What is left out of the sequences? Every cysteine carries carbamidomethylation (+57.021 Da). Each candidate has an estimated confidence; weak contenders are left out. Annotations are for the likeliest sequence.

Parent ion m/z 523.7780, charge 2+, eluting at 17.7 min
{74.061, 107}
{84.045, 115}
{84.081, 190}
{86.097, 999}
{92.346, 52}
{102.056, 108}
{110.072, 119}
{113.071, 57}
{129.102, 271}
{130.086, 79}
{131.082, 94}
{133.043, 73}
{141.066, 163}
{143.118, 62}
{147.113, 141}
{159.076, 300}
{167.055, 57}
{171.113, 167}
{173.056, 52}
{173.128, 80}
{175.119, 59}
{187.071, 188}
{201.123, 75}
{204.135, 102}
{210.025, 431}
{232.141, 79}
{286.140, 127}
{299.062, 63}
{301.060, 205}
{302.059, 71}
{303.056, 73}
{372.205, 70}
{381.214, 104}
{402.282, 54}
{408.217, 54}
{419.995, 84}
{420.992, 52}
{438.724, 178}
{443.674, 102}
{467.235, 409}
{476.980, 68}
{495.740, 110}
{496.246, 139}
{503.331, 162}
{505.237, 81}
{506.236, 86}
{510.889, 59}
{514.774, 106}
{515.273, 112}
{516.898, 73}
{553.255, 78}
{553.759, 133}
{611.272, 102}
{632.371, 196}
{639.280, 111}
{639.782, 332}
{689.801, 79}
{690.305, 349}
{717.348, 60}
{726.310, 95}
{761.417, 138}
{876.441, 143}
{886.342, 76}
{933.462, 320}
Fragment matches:
- immonium T, 74.061
- immonium E-18, 84.045
- immonium K-17, 84.081
- immonium L/I, 86.097
- immonium E, 102.056
- y1-18, 129.102
- y1-17, 130.086
- a2, 143.118
- y1, 147.113
- b2, 171.113
- b3, 286.140
- y6-18^2+, 372.205
- y6^2+, 381.214
- y3, 402.282
- y7^2+, 438.724
- y8^2+, 467.235
- y4, 503.331
- precursor-18^2+, 514.774
- precursor-18^2+ iso1, 515.273
- y5, 632.371
- y6, 761.417
- y7, 876.441
- y8, 933.462
ID: LGDEETVRK
Assignment confidence: 99%
Other contenders: n/a
Modifications: none
Calculated mass: 1045.5404 Da
Precursor mass error: +1.0 ppm
Share of listed intensity explained: 48%
Bonds covered: 7 of 8
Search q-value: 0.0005
Neutral mass: 1045.541 Da
Cleavage: one end was not made by the enzyme
Order not fixed by the main ion series: V7-R8

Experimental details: Organism of origin: Homo sapiens. Sample conditions: material: nasal mucosa tissue; clinical group: chronic rhinosinusitis. Digest: trypsin. Note that the data were acquired on Q Exactive HF with HCD fragmentation.